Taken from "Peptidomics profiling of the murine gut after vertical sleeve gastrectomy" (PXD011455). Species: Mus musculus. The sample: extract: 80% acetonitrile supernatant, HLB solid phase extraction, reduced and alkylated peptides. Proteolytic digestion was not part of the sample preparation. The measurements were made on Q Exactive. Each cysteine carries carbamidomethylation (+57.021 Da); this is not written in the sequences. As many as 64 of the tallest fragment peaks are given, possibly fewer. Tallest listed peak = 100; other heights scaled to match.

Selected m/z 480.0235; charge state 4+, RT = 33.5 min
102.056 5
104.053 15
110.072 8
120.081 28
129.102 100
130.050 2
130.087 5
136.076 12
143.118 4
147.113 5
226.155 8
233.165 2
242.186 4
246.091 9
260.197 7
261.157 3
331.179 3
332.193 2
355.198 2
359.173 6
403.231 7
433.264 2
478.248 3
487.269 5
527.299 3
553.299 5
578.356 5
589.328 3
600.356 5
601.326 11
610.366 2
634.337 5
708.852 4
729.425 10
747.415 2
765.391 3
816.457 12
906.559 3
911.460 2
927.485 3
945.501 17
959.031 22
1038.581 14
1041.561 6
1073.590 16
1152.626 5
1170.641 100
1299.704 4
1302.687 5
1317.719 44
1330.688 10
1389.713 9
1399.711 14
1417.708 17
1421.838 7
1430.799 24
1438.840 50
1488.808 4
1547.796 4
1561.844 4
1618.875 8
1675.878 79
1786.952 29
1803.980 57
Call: LKGGMLFPKESPSRELK [99%]
Modified residues: none
Chemical formula: C86H145N23O24S
Calculated monoisotopic mass: 1916.0554 Da
Precursor mass error: +5.0 ppm
Matched intensity: 74%
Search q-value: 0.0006
Protein match: Beta-glucuronidase (Gusb, P12265)
Species: Mus musculus
Fragment matches: 102.056: imm(E), 104.053: imm(M), 120.081: imm(F), 129.102: y1-H2O, 130.087: y1-NH3, 147.113: y1, 226.155: internal-PK, 242.186: b2, 246.091: internal-GGM, 260.197: y2, 355.198: internal-PKE, 359.173: internal-GGML, 487.269: b5, 553.299: b15 3+, 600.356: b6, 729.425: y6, 747.415: b7, 816.457: y7, 927.485: y8-H2O, 945.501: y8, 959.031: precursor 2+, 1073.590: y9, 1152.626: y10-H2O, 1170.641: y10, 1299.704: y11-H2O, 1317.719: y11, 1430.799: y12, 1561.844: y13, 1618.875: y14, 1675.878: y15, 1786.952: y16-NH3, 1803.980: y16